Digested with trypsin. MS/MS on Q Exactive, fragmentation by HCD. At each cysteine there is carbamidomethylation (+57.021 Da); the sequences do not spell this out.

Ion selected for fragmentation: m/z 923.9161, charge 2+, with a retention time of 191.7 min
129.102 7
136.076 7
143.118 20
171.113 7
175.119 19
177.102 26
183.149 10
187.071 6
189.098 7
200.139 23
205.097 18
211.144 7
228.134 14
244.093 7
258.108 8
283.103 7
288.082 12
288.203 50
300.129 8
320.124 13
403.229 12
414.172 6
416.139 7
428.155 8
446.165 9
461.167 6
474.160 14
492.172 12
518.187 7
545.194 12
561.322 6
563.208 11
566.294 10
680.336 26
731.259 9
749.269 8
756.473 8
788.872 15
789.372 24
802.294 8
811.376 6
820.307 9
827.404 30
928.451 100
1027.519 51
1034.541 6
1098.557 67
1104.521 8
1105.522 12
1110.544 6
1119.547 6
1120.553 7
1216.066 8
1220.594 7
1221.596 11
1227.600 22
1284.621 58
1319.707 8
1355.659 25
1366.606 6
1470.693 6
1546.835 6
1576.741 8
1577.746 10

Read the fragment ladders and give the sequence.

The precursor ion (m/z 923.9161, charge 2+) has a neutral mass of 1845.818 Da.

y fragments, read from the C-terminus, starting with one water and one proton (19.018):
y1 175.119: +156.101 = R
y2 288.203: +113.084 = L/I
y3 403.229: +115.026 = D
y4 566.294: +163.065 = Y
y5 680.336: +114.042 = N
y6 827.404: +147.068 = F
y7 928.451: +101.047 = T
y8 1027.519: +99.068 = V
y9 1098.557: +71.038 = A
y10 1227.600: +129.043 = E
y11 1284.621: +57.021 = G
y12 1355.659: +71.038 = A
y13 1470.693: +115.034 = D
Delta mass, final y ion to intact peptide (MH+): 376.13 = residues left unassigned

b series, reading in from the N-terminus, initial value a proton (1.007):
b2 205.097: +204.090 = a gap (could be F + G, in either order)
b3 320.124: +115.027 = D
b5 492.172: +172.048 = a gap (could be D + G, in either order)
b6 563.208: +71.036 = A
b(n) 749.269: +186.061 = a gap (could be W, or A + D, or E + G, in either order)
b(n) 820.307: +71.038 = A

Joining the ladders at b 320.124 and y 1470.693: 57.02 = G

Together the steps give (204.090 Da)DGDAGEAVTFNYDLR, with each open stretch written as its mass. Leu and Ile weigh the same, so both are written L.

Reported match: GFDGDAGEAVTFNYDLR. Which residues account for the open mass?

- GF: calculated 204.090, observed 204.090
Total: 1845.817 Da calculated, 1845.818 Da from the precursor.

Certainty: 99%
Peaks accounted for: 175.12 is y1+, 288.20 is y2+, 403.23 is y3+, 566.29 is y4+, 680.34 is y5+, 827.40 is y6+, 928.45 is y7+, 1027.52 is y8+, 1098.56 is y9+, 1227.60 is y10+, 1284.62 is y11+, 1355.66 is y12+, 1470.69 is y13+, 205.10 is b2+, 320.12 is b3+, 492.17 is b5+, 563.21 is b6+, 749.27 is b8+, 820.31 is b9+, 474.16 is b5-H2O+, 545.19 is b6-H2O+, 731.26 is b8-H2O+, 802.29 is b9-H2O+, 177.10 is a2+, 143.12 is AV-CO internal, 171.11 is AV internal, 187.07 is DA internal, 244.09 is GDA internal, 258.11 is AGE internal, 288.08 is DGD internal, 136.08 is imm. Y